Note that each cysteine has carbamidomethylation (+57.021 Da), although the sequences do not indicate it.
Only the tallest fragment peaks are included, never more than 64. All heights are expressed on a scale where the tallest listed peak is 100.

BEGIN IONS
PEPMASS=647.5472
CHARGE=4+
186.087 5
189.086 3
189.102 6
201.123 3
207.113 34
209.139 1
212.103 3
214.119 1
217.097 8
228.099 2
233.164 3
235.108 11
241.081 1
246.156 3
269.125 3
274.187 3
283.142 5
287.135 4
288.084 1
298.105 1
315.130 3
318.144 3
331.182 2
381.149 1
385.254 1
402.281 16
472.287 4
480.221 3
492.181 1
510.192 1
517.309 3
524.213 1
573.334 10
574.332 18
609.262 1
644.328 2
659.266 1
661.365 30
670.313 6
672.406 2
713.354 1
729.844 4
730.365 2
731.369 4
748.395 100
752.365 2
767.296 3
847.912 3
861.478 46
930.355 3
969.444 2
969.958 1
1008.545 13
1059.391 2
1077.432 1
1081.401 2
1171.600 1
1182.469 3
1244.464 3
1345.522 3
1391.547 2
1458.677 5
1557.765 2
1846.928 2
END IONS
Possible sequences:
1) FSTGQEGADHVGDDYFLSSGDKVR (very high)
Mods: none | Theoretical neutral mass: 2586.1623 Da | Bond coverage: 14 of 23 | From protein: Phytanoyl-CoA dioxygenase family protein (BJF96_g7114, A0A2J8DJZ7) | Taxon: Verticillium dahliae | Measured neutral mass: 2586.160 Da | Residues whose order the peaks leave open: F1-S2, T3-E6, G7-D9, G12-D14, V23-R24
Identified fragments: {"274.187": "y2", "402.281": "y3", "517.309": "y4", "574.332": "y5", "661.365": "y6", "331.182": "y6++", "748.395": "y7", "861.478": "y8", "1008.545": "y9", "1171.600": "y10", "1458.677": "y13", "729.844": "y13++", "1557.765": "y14", "847.912": "y15++", "969.444": "y18++", "235.108": "b2", "385.254": "y3-NH3", "644.328": "y6-NH3", "731.369": "y7-NH3", "217.097": "b2-H2O", "318.144": "b3-H2O", "207.113": "a2", "186.087": "int. GQ", "189.086": "int. ST", "201.123": "int. LS", "269.125": "int. TGQ-H2O", "287.135": "int. TGQ", "288.084": "int. GDD", "315.130": "int. GQE", "381.149": "int. GADH"}

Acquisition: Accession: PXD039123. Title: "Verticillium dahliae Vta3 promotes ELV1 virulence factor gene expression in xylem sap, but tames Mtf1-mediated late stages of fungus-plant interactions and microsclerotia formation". Source species: Verticillium dahliae JR2. Mycelium grown 5 days in potato dextrose medium; protein extraction, GFP-Trap agarose pull-down, chloroform-methanol extraction, trypsin digest with RapiGest, StageTip cleanup; nanoLC-MS/MS on Q Exactive HF (HCD), MaxQuant/Perseus label-free analysis. Protease: trypsin. Measured on Q Exactive HF. Where isotope peaks gave a fragment's charge, it was converted to its singly charged m/z.